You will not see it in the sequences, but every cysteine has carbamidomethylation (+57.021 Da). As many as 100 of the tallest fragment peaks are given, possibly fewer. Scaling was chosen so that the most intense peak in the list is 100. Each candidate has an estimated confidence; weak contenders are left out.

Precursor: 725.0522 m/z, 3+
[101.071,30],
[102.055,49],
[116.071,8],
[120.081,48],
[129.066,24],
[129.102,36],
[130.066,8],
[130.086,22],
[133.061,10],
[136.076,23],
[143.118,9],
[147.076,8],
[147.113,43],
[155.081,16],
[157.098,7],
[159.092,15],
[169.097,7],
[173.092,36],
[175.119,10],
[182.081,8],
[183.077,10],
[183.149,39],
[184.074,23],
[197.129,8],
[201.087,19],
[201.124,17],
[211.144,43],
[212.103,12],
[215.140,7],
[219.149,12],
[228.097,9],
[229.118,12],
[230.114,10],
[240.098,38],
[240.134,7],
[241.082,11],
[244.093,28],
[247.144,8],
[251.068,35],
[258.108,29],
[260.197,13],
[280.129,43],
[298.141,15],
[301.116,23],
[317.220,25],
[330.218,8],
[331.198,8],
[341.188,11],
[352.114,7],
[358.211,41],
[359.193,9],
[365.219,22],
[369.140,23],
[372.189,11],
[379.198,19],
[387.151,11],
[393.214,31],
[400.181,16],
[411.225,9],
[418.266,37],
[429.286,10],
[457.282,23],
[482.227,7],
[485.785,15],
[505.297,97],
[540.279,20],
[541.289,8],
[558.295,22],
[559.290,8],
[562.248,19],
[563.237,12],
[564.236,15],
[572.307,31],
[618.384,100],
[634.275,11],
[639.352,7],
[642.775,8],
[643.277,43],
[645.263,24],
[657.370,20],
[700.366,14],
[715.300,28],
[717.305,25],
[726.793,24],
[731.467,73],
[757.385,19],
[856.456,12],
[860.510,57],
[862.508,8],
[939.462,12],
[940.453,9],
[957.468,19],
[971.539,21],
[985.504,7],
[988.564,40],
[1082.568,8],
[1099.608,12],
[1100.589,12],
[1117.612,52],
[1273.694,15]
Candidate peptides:
#1 EAPLFVDQGVEQEILSTGIK 99%
Modifications: none | Formula: C97H157N23O33 | Theoretical neutral mass: 2172.1314 Da | Mass error: +1.5 ppm | Share of listed intensity explained: 69% | Cleavages seen: 16 of 19 | Residues whose order the peaks leave open: E1-A2, V6-Q8
Peak identities:
Imm-Q 101.071
a1 102.055
Imm-F 120.081
y1-H2O 129.102
y1-NH3 130.086
y1 147.113
internal GV 157.098
internal AP 169.097
a2 173.092
b2-H2O 183.077
internal PL-CO 183.149
b2 201.087
y4-NH3++ 201.124
internal PL 211.144
internal FV-CO 219.149
internal VE 229.118
internal EQ-CO 230.114
internal EQ-H2O 240.098
internal DQ 244.093
internal FV 247.144
internal EQ 258.108
y2 260.197
b3-H2O 280.129
b3 298.141
internal DQG 301.116
y3 317.220
internal PLF 358.211
internal LSTG 359.193
internal EQE-H2O 369.140
internal EQE 387.151
b4-H2O 393.214
internal VDQG 400.181
b4 411.225
y4 418.266
internal PLFV 457.282
y9-H2O++ 485.785
y5 505.297
b5-H2O 540.279
b5 558.295
internal PLFVD 572.307
y6 618.384
b6-H2O 639.352
internal PLFVDQ 700.366
y7 731.467
y8 860.510
b9-H2O 939.462
b9-NH3 940.453
b9 957.468
y9-NH3 971.539
y9 988.564
y10-H2O 1099.608
y10-NH3 1100.589
y10 1117.612
y12 1273.694

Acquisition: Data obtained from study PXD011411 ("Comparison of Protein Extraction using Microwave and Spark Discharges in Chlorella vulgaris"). The sample comes from Chlorella vulgaris. The study compares protein extraction from the green alga Chlorella vulgaris by classical microwave treatment and by a self-developed spark discharge (plasma), and looks at protein modifications to judge which method is gentler. Proteins were recovered from the supernatant and the pellet, processed either directly after treatment or after 2 h incubation on ice. Sample conditions: material: whole cells; treatment: spark discharge; extract: pellet; time: directly processed. Digestion protease: trypsin. Instrument: Q Exactive, HCD.